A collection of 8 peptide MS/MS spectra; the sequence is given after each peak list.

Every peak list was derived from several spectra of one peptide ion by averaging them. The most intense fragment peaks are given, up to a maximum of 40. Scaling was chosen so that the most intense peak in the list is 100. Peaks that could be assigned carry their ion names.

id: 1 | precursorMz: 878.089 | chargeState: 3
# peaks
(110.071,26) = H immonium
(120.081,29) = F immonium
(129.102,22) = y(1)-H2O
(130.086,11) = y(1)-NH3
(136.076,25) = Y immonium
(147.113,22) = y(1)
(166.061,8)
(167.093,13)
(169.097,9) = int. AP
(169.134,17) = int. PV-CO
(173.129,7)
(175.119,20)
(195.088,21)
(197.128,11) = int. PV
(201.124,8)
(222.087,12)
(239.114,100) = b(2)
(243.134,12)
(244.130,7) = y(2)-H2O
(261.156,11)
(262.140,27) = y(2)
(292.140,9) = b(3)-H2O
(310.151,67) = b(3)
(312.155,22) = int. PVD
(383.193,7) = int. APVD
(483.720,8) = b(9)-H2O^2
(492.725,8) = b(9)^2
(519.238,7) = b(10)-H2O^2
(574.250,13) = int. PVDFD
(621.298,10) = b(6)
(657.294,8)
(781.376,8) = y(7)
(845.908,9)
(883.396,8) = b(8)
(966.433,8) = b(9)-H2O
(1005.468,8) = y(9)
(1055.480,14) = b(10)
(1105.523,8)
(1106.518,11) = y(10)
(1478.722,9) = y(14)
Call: THAPVDFDTAVASTITSHDAGYIN(deam)K
Match confidence: 99%
Mods: deamidation on N24; Elemental formula: C115H174N30O41; Monoisotopic mass: 2631.2453 Da; Order not shown by the fragments: T1-H2, P4-D6, F7-D8, A12-I15, S17-H18, D19-I23

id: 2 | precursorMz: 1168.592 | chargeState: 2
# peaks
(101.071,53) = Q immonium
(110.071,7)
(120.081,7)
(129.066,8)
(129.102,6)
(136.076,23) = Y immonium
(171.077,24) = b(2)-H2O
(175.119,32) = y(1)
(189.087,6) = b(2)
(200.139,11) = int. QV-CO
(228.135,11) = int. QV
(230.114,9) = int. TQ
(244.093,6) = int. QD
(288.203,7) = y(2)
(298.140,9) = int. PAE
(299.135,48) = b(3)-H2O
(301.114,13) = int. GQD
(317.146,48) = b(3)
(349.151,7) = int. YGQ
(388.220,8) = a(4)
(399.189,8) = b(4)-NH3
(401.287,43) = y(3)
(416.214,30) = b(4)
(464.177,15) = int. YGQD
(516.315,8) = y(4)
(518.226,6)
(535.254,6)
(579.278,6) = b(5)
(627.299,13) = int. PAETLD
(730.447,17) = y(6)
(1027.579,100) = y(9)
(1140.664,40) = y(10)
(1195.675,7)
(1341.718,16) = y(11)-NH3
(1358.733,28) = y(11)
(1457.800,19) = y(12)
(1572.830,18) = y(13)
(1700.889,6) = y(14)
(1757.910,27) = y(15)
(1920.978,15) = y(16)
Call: STQVYGQDVW(diox)LPAETLDLIR
Match confidence: 99%
Mods: dioxidation on W10; Elemental formula: C104H162N26O35; Monoisotopic mass: 2335.1696 Da; Order not shown by the fragments: S1-T2, P12-E14, T15-L16

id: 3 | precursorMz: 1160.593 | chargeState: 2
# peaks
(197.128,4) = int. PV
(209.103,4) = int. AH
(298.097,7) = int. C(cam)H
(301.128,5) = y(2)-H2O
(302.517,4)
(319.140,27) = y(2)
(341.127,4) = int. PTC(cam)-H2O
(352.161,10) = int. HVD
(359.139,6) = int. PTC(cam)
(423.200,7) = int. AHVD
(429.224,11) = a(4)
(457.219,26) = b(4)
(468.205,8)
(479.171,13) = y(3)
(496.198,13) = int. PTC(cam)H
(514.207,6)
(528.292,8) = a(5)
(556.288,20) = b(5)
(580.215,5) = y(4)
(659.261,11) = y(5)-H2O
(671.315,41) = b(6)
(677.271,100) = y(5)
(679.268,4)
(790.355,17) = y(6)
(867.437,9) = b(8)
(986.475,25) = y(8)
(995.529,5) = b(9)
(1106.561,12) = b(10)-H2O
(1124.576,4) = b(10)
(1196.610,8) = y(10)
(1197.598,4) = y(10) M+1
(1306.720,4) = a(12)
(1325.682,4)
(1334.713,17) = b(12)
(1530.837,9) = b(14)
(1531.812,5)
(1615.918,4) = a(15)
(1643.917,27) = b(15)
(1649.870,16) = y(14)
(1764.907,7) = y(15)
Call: TFAHVDPVKEPIPVIPTC(cam)HY
Match confidence: 99%
Mods: carbamidomethylation on C18; Elemental formula: C108H162N26O29S; Monoisotopic mass: 2319.1722 Da; Order not shown by the fragments: T1-H4, P7-V8, P11-I12, P13-V14, H19-Y20

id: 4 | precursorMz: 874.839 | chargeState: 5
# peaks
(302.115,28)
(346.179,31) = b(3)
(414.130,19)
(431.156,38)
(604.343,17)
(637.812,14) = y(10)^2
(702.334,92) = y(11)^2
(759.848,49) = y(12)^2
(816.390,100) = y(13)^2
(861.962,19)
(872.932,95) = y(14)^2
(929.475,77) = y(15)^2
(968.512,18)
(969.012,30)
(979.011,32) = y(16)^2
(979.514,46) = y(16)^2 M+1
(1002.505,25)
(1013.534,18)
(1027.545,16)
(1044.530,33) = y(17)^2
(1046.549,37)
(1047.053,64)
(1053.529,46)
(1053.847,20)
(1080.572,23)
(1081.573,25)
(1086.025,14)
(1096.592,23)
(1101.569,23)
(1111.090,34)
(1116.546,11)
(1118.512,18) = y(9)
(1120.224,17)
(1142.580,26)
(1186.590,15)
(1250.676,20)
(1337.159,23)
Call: TMLLQNIAQSIAYNHPDC(cam)VLMVLLIDERPEEVTEMQR
Match confidence: 90%
Mods: carbamidomethylation on C18; Elemental formula: C188H309N51O60S4; Monoisotopic mass: 4369.1579 Da; Order not shown by the fragments: T1-L3, L4-L20, P29-R37

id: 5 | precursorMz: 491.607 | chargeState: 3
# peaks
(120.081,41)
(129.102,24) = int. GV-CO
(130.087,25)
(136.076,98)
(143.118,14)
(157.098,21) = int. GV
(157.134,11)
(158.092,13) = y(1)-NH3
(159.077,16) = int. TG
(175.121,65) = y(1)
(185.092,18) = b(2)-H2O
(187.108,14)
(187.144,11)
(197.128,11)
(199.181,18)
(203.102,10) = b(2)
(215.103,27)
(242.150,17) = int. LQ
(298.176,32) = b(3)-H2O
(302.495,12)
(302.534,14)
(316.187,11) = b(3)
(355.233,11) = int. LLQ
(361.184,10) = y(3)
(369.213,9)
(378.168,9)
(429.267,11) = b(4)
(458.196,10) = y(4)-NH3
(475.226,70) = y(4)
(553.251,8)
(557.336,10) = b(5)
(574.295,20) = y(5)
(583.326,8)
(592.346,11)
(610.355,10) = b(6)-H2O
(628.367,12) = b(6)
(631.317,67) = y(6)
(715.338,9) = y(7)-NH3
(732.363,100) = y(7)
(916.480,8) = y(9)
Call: TTLLQAITGVNADR
Match confidence: 99%
Mods: none; Elemental formula: C62H109N19O22; Monoisotopic mass: 1471.7995 Da; Order not shown by the fragments: A12-D13

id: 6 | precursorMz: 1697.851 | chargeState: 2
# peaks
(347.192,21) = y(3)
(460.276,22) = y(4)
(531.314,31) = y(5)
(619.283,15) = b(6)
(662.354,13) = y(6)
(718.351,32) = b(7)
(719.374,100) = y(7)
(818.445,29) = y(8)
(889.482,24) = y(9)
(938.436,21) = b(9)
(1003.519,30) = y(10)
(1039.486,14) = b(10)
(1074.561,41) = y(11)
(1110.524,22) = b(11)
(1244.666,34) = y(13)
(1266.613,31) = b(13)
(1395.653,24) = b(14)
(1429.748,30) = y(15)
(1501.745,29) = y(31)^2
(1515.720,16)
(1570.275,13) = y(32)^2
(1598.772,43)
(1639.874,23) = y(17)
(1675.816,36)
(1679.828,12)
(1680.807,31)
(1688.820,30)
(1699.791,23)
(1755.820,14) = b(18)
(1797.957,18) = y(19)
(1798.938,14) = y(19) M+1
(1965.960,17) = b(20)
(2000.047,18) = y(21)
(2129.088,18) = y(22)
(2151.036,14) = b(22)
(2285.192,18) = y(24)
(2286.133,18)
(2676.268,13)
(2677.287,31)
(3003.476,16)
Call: TPGHPEVGYTAGVETTTGPLGQGIANAVGMAIAEK
Match confidence: 99%
Mods: none; Elemental formula: C147H236N40O50S; Monoisotopic mass: 3393.6875 Da; Order not shown by the fragments: T1-G3, P5-E6, G8-Y9, G12-V13, T17-G18, P19-L20, G21-Q22, G23-I24, A33-K35

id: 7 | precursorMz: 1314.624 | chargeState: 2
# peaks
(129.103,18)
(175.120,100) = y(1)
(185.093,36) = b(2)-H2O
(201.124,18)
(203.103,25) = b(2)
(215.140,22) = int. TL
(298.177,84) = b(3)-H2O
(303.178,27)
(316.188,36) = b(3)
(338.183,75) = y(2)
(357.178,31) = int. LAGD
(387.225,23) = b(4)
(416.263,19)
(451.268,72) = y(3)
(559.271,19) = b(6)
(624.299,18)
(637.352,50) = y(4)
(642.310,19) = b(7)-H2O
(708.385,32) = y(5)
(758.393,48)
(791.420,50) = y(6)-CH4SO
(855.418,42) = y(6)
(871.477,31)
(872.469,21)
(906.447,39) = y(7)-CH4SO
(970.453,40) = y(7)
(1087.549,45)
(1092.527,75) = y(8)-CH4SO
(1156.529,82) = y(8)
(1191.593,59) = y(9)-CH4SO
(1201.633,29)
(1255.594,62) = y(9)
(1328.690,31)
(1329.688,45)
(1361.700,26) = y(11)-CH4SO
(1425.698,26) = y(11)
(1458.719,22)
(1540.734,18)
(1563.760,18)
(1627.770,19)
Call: TTLAGDTLDNSNGIVWDM(ox)AWLYR
Match confidence: 99%
Mods: oxidation on M18; Elemental formula: C116H174N30O38S; Monoisotopic mass: 2627.2326 Da; Order not shown by the fragments: G5-D6, T7-N12, G13-I14

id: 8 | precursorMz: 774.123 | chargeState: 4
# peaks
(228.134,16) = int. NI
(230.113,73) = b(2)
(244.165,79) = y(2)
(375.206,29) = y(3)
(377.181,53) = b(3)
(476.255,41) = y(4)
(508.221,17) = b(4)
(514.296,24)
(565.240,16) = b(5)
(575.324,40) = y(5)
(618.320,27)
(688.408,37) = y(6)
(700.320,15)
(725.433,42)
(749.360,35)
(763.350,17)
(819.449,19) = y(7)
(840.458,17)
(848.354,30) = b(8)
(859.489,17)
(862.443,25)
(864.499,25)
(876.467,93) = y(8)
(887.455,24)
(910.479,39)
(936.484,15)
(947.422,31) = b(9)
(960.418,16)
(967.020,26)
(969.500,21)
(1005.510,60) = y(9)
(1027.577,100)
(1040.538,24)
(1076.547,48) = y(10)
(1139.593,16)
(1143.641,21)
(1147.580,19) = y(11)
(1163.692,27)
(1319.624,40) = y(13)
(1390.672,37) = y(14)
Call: TQFMGPEGVGNASLSNIAGDAAEGMLVTMPK
Match confidence: 99%
Mods: none; Elemental formula: C131H213N35O45S3; Monoisotopic mass: 3092.4617 Da; Order not shown by the fragments: T1-Q2, P6-G8, G10-I17, G19-D20, P30-K31

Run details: Organism(s): Escherichia coli. MS/MS fragmentation: HCD.